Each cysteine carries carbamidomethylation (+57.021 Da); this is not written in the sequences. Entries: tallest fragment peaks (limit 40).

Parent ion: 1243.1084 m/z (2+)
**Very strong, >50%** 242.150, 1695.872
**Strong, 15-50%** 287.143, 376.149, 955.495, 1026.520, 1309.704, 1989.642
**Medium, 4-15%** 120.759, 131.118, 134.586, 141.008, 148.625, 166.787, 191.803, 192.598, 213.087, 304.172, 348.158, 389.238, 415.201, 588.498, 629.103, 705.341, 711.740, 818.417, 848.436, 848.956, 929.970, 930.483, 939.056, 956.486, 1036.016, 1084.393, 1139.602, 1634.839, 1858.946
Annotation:
m/z 213.087: PD internal
m/z 242.150: IQ internal
m/z 287.143: b2
m/z 348.158: YPS internal
m/z 376.149: PDY internal
m/z 389.238: y3
m/z 415.201: b3
m/z 705.341: y6
m/z 818.417: y7
m/z 848.436: y16^2
m/z 929.970: y17^2
m/z 955.495: y8
m/z 1026.520: y9
m/z 1036.016: y19^2
m/z 1139.602: y10
m/z 1309.704: y12
m/z 1695.872: y16
m/z 1858.946: y17
Suggested sequence: [+42.0106]-MIQPDYPSAMGLLAHLNSDELK
Confidence: 0.99
Not ruled out: -
Precursor mass error: -0.3 ppm; Matched intensity: 72%; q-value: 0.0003; Protein match: Vacuolar protein sorting-associated protein 37C (LOC113494446, A0A7E5VJW1); Organism: Trichoplusia ni; Observed mass: 2484.202 Da

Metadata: Organisms in this study: Spodoptera frugiperda and Trichoplusia ni. Recorded for this sample: strain: High Five; material: cells; extract: tryptic peptides, high pH reversed-phase prefractionated; method: MaxQuant Andromeda peak list, HCD FTMS. Peptides were produced with trypsin as the protease. Multiply charged fragments may be listed at their singly charged m/z, since the data were charge-deconvoluted.